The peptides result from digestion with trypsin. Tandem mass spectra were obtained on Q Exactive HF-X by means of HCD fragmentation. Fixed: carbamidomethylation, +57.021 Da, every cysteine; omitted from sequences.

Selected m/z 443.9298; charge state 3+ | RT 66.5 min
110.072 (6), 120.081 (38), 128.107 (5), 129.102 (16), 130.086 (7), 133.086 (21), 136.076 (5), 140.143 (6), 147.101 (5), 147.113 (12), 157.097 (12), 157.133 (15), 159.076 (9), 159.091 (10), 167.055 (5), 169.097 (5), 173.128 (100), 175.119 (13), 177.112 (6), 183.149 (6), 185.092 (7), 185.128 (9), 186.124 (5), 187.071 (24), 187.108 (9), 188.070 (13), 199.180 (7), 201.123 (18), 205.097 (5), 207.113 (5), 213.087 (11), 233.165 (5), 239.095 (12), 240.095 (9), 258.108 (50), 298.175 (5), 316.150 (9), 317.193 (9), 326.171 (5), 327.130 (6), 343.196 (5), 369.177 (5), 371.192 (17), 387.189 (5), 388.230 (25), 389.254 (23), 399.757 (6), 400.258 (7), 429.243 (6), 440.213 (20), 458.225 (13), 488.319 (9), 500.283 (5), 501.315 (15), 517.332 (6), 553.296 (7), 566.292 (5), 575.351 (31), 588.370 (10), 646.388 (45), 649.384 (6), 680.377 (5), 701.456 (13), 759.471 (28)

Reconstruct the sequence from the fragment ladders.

The precursor m/z of 443.9298 at charge 3+ translates to a neutral mass of 1328.768 Da.

The y series goes from the C-terminus, and its starting value is water plus a proton (19.018):
y1 147.113: +128.095 = K
y 389.254: +242.141 = tentatively E + L/I, or K + N, order unknown
y 488.319: +99.065 = V
y 575.351: +87.032 = S
y 646.388: +71.037 = A
y 759.471: +113.083 = L/I
How far from the last y ion to MH+? 570.30 = residues not identified by this step

Starting from a proton (1.007), the b series reads from the N-terminus:
b2 201.123: +200.116 = tentatively L/I + S, or T + V, order unknown
b3 316.150: +115.027 = D
b4 387.189: +71.039 = A
b5 458.225: +71.036 = A

Between the cleavages of b 458.225 and y 759.471, by the precursor mass: 113.09 = L/I

Result: [200.116 Da]DAALLASV[242.141 Da]K, incomplete where a mass is shown. Leu and Ile weigh the same, so both are written L.

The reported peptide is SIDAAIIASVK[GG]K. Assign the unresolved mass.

SI accounts for the 200.116 gap (calc. 200.116).
K[GG] accounts for the 242.141 gap (calc. 242.138).
Its calculated mass is 1328.766 Da, and the precursor gives 1328.768.

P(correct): 0.99
Identified fragments:
173.13 a(2)
258.11 DAA internal
646.39 y(5)
575.35 y(4)
759.47 y(6)
389.25 y(2)
440.21 b(5)-H2O
201.12 b(2)
371.19 IDAA internal
129.10 y(1)-H2O
458.23 b(5)
147.11 y(1)
488.32 y(3)
316.15 b(3)
553.30 b(6)-H2O
130.09 y(1)-NH3
429.24 SVK[GG] internal
369.18 b(4)-H2O
500.28 ASVK[GG] internal
387.19 b(4)
Another precursor seems to contribute: GKPAPDIFLAAAR/3 at m/z 442.92, with y(1) 175.12, b(2) 186.12, y(3) 317.19, y(4) 388.23, y(5) 501.32, b(6) 566.29